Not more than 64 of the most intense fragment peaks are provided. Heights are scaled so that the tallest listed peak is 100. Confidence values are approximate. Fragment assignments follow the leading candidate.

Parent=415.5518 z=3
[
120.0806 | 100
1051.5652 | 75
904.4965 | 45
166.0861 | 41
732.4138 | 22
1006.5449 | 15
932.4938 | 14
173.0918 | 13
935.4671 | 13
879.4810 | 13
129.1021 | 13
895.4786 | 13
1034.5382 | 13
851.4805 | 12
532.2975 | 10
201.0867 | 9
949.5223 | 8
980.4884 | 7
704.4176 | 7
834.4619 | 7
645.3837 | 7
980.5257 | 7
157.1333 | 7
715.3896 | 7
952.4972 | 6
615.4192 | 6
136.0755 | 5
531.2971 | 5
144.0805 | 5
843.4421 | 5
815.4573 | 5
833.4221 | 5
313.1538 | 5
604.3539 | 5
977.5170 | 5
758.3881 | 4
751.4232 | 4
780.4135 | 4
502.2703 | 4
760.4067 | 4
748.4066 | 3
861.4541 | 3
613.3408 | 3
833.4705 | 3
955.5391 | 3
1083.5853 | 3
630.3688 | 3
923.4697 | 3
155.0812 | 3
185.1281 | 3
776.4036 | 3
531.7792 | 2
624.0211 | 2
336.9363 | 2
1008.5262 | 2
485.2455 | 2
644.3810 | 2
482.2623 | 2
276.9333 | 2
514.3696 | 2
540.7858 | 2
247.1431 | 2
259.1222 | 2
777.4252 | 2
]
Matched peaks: 166.09 = y1; 313.15 = y2; 760.41 = y6; 201.09 = b2; 485.25 = b4; 613.34 = b5; 776.40 = b6; 833.42 = b7; 932.49 = b8; 758.39 = b6-H2O; 173.09 = a2; 748.41 = a6; 904.50 = a8; 120.08 = F immonium; 136.08 = Y immonium
Likeliest peptide: AEQRKYGVFF, 99%
Chemical formula: C59H85N15O15
Error: -1.1 ppm
Intensity explained: 42%
Species: Homo sapiens
Neutral mass: 1243.634 Da
Order not shown by the fragments: A1-E2, Q3-R4

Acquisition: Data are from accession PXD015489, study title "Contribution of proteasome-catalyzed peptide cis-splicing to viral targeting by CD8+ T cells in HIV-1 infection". organism=Homo sapiens. Sample conditions: strain: C8166; material: T cell line cells; treatment: uninfected; extract: HLA class I-bound peptides (W6/32 immunoprecipitation). No protease was used to prepare these peptides. For these measurements the instrument was Orbitrap Fusion Lumos.